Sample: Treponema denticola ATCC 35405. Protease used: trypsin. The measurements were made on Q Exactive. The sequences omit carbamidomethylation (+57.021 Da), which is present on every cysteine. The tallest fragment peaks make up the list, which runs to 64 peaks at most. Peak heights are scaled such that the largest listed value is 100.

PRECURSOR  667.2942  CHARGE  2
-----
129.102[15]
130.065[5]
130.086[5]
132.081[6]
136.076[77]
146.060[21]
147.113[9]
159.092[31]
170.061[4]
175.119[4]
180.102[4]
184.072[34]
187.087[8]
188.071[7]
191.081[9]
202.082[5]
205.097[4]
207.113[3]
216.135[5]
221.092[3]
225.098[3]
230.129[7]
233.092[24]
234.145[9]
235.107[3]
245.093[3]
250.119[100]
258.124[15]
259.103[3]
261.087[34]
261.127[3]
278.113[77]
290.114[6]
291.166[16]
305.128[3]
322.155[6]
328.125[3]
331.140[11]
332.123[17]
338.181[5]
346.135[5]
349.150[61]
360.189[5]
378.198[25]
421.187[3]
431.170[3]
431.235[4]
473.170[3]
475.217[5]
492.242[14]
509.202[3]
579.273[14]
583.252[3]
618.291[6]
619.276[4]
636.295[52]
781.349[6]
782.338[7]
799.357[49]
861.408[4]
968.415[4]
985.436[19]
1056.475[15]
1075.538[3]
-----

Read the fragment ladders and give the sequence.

The precursor's neutral mass is 1332.574 Da, given m/z 667.2942 and charge 2+.

Start at 19.018 (water plus a proton) and follow the y series from the C-terminus:
y1 147.113: +128.095 = K
y2 234.145: +87.032 = S
y3 291.166: +57.021 = G
y4 378.198: +87.032 = S
y5 492.242: +114.044 = N
y6 579.273: +87.031 = S
y7 636.295: +57.022 = G
y8 799.357: +163.062 = Y
y9 985.436: +186.079 = W
y10 1056.475: +71.039 = A
Whole peptide (MH+) minus the last y ion: 277.11 = a gap that may be N + Y (this step gives no order)

We read the b series from the N-terminus, starting from a proton (1.007):
b2 278.113: +277.106 = a gap that may be N + Y (this step gives no order)
b3 349.150: +71.037 = A

Putting the steps together: <gap 277.106>AWYGSNSGSK. This is not a full sequence.

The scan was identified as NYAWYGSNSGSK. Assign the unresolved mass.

NY accounts for the 277.106 gap (calc. 277.106).
Total: 1332.573 Da calculated, 1332.574 Da from the precursor.

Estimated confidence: almost certain
Explained peaks: 129.102 is y1-H2O, 130.086 is y1-NH3, 136.076 is immonium Y, 147.113 is y1, 159.092 is immonium W, 184.072 is SN-H2O internal, 202.082 is SN internal, 207.113 is YA-CO internal, 216.135 is y2-H2O, 221.092 is YG internal, 230.129 is AW-CO internal, 234.145 is y2, 235.107 is YA internal, 250.119 is a2, 258.124 is AW internal, 259.103 is GSN internal, 261.087 is b2-NH3, 278.113 is b2, 291.166 is y3, 331.140 is b3-H2O, 332.123 is b3-NH3, 346.135 is GSNS internal, 349.150 is b3, 360.189 is y4-H2O, 378.198 is y4, 421.187 is YAW internal, 475.217 is y5-NH3, 492.242 is y5, 579.273 is y6, 636.295 is y7, 781.349 is y8-H2O, 782.338 is y8-NH3, 799.357 is y8, 968.415 is y9-NH3, 985.436 is y9, 1056.475 is y10